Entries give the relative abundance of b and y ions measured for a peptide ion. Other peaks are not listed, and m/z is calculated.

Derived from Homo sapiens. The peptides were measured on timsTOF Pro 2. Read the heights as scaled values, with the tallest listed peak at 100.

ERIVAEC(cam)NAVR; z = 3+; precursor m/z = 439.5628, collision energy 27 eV
(498.30 100) = b4
(459.27 83) = y4
(399.24 76) = b3
(569.34 69) = b5
(698.38 67) = b6
(310.15 65) = y5^2
(286.15 58) = b2
(858.41 12) = b7

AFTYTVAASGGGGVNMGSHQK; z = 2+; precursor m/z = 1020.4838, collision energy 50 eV
(275.17 100) = y2
(1215.55 80) = y13
(1286.59 75) = y14
(556.28 68) = y5
(412.23 67) = y3
(1128.52 52) = y12
(320.16 51) = b3
(801.37 48) = y7
(1071.50 45) = y11
(683.34 31) = b6
(754.38 31) = b7
(1014.48 29) = y10
(1557.74 29) = y17
(483.22 27) = b4
(1357.63 25) = y15
(687.32 14) = y6
(969.47 12) = b10

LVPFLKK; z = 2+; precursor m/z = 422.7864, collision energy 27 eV
(632.41 100) = y5
(535.36 77) = y4
(275.21 44) = y2
(388.29 21) = y3
(731.48 19) = y6

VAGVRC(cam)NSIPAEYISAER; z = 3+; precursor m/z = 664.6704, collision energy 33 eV
(938.46 100) = y8
(574.80 55) = y10^2
(911.45 55) = y16^2
(434.21 51) = y7^2
(957.49 46) = b9
(809.41 32) = b15^2
(643.33 28) = b6
(575.31 11) = y5

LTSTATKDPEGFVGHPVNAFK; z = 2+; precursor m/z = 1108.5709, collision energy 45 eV
(1541.76 100) = b15
(1641.84 82) = y15
(1513.74 73) = y14
(675.38 61) = y6
(1398.72 58) = y13
(1404.70 55) = b14
(1044.52 42) = b10
(703.40 31) = b7
(1172.62 31) = y11
(818.43 15) = b8

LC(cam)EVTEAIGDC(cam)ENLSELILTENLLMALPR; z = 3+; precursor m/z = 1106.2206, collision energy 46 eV
(587.33 100) = y5
(403.16 93) = b3
(385.26 77) = y3
(603.28 74) = b5
(803.36 73) = b7
(916.44 71) = b8
(456.29 70) = y4
(272.17 62) = y2
(927.54 60) = y8
(1088.49 45) = b10
(813.50 40) = y7
(700.42 35) = y6
(1056.59 34) = y9
(502.23 30) = b4
(1383.80 17) = y12
(1270.72 15) = y11
(973.47 13) = b9
(1157.63 13) = y10

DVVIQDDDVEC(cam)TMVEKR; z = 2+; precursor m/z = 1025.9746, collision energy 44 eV
(555.31 100) = b5
(1266.58 85) = y10
(1381.61 84) = y11
(1520.62 76) = b13
(427.26 73) = b4
(432.26 71) = y3
(999.46 51) = b9
(1624.69 49) = y13
(314.17 45) = b3
(763.41 45) = y6
(923.44 40) = y7
(1052.49 20) = y8
(670.34 18) = b6

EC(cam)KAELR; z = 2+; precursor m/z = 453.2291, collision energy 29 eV
(488.28 100) = y4
(616.38 94) = y5
(776.41 32) = y6
(417.25 18) = y3
(288.20 15) = y2

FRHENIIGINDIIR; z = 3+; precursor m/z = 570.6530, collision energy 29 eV
(800.46 100) = y7
(630.36 60) = y5
(342.66 59) = b5^2
(684.32 37) = b5
(797.41 36) = b6
(516.31 36) = y4
(967.51 31) = b8
(913.55 29) = y8
(399.21 29) = b6^2
(285.64 27) = b4^2
(304.18 26) = b2
(743.44 25) = y6
(781.94 21) = y13^2
(455.75 18) = b7^2
(401.29 18) = y3
(540.80 18) = b9^2
(655.34 18) = b11^2
(457.28 16) = y8^2
(484.26 16) = b8^2
(400.73 14) = y7^2
(570.28 14) = b4
(288.20 11) = y2
(441.24 11) = b3
(1026.63 9) = y9
(910.49 4) = b7

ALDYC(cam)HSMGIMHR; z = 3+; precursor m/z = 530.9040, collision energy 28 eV
(831.40 100) = y7
(484.73 90) = y8^2
(703.79 88) = y11^2
(613.32 78) = y5
(564.75 72) = y9^2
(443.22 69) = y3
(556.30 52) = y4
(968.46 47) = y8
(744.36 45) = y6
(708.80 35) = b12^2
(760.31 29) = b6
(646.28 25) = y10^2
(760.33 25) = y12^2
(1291.55 23) = y10
(1035.40 21) = b9
(416.20 18) = y7^2
(312.18 15) = y2
(300.16 14) = b3
(1416.59 12) = b12
(1148.49 12) = b10
(847.34 8) = b7
(1128.49 5) = y9

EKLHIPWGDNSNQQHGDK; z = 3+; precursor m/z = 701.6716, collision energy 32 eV
(741.82 100) = y13^2
(457.21 86) = y8^2
(866.89 77) = y15^2
(413.69 67) = y7^2
(621.37 62) = b5
(514.23 60) = y9^2
(712.34 51) = y6
(1027.46 47) = y9
(1076.55 45) = b9
(1482.64 45) = y13
(696.34 44) = b12^2
(798.36 36) = y14^2
(978.95 35) = b17^2
(584.28 34) = y5
(600.26 30) = y11^2
(371.23 25) = b3
(508.29 25) = b4
(319.16 24) = y3
(452.76 24) = b7^2
(693.30 23) = y12^2
(1385.58 23) = y12
(456.22 22) = y4
(1277.63 16) = b11
(913.41 12) = y8
(923.43 11) = y16^2
(904.50 10) = b7
(1199.50 10) = y11

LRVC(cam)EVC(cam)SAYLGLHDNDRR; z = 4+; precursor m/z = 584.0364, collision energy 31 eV
(658.33 100) = b5
(406.69 65) = y6^2
(463.23 55) = y7^2
(548.29 44) = y9^2
(708.85 44) = y12^2
(757.40 42) = b6
(491.74 41) = y8^2
(459.22 36) = b7^2
(529.29 34) = b4
(665.34 34) = y11^2
(560.29 27) = y4
(887.42 26) = b15^2
(1004.47 26) = b8
(379.20 21) = b6^2
(446.25 21) = y3
(1075.50 19) = b9
(369.26 17) = b3
(675.32 15) = y5
(270.19 15) = b2
(917.43 15) = b7
(329.67 13) = b5^2
(629.82 12) = y10^2
(838.40 12) = y14^2
(331.22 8) = y2
(676.33 6) = b11^2
(788.87 6) = y13^2